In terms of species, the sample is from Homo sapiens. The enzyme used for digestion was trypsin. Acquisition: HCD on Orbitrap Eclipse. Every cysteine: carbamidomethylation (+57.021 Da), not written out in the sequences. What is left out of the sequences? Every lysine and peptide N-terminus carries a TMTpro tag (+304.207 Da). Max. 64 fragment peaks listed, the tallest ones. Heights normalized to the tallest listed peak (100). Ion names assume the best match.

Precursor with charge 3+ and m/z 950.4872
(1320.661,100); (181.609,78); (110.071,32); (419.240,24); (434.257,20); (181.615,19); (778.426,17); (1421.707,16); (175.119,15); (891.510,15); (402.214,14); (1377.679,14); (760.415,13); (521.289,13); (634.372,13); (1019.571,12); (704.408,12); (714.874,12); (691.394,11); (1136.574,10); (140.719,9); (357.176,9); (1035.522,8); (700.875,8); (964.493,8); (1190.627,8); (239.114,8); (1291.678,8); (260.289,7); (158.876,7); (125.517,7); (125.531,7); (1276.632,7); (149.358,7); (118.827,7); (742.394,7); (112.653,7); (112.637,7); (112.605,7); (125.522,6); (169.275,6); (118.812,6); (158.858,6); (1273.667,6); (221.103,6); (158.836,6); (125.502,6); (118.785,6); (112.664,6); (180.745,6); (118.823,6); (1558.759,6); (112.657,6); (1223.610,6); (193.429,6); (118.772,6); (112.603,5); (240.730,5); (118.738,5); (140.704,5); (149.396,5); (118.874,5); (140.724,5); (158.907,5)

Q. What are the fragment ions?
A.
110.071	imm H
175.119	y1
221.103	int. TH-H2O
239.114	int. TH
357.176	int. PSTA
402.214	y3-NH3
419.240	y3
434.257	b1
521.289	b2
634.372	b3
691.394	b4
704.408	y6
714.874	b11++
760.415	b5-H2O
778.426	b5
891.510	b6
964.493	y8
1019.571	b7
1035.522	y9
1136.574	y10
1190.627	b9
1223.610	y11
1273.667	b10-H2O
1291.678	b10
1320.661	y12
1421.707	y13
1558.759	y14

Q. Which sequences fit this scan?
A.
* ESIGSLQNGTHTPSTAMETAIPFR 99%

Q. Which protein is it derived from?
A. Poly(A) RNA polymerase, mitochondrial (MTPAP, Q9NVV4), residues 122 to 145.

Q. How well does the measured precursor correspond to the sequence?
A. m/z (calc) = 950.4856; error = +1.7 ppm.

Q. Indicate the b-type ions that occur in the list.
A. b1, b2, b3, b4, b5, b6, b7, b9, b10 and b11.

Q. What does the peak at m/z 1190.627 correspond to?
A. The signal at m/z 1190.627 is annotated b9: the first 9 residues (ESIGSLQNG), charge 1+.